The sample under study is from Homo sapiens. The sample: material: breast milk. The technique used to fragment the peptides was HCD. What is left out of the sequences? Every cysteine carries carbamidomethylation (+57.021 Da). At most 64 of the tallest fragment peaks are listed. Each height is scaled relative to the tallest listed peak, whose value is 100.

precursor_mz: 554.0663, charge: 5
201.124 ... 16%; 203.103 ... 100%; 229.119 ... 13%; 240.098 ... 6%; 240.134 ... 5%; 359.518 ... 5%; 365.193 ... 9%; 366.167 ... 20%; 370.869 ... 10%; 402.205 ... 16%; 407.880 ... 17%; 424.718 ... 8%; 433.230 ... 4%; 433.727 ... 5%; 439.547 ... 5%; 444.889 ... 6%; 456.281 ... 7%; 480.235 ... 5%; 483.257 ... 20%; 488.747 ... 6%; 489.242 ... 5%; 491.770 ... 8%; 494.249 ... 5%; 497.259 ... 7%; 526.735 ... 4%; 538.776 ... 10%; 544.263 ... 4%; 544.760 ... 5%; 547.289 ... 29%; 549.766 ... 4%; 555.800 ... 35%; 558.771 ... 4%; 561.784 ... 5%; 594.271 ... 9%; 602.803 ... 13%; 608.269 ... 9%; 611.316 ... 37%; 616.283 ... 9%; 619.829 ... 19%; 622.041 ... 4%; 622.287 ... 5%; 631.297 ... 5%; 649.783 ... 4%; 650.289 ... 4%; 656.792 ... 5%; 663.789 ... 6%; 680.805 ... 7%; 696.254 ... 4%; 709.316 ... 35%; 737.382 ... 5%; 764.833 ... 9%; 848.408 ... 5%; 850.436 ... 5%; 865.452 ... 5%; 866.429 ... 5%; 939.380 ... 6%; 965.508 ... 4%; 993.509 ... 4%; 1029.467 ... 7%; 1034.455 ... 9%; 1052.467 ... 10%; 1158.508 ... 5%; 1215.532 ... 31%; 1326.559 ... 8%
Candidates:
- VEKVKHEDQQQGEDEHQDKIYPS (prob. 0.99)
Modifications: none
Calculated monoisotopic mass: 2765.2893 Da
Precursor mass error: +2.1 ppm
Explained intensity: 53%
Backbone bonds with an ion: 13 of 22
Protein: Beta-casein (CSN2, P05814)
Location: 36-58
Taxon: Homo sapiens
Order taken from the database: V1-E2, K3-V4, K5-D8, Q17-I20, P22-S23
Peak identities: 203.103 is y2, 611.316 is b10++, 709.316 is y12++, 547.289 is b9++, 366.167 is y3, 483.257 is b8++, 407.880 is b10+++, 201.124 is a2, 229.119 is b2, 602.803 is b10-NH3++, 538.776 is b9-NH3++, 616.283 is y10++, 365.193 is b9+++, 764.833 is y13-NH3++, 456.281 is b4, 680.805 is y11++, 494.249 is y8++, 850.436 is y7, 965.508 is b8, 549.766 is y9-H2O++, 558.771 is y9++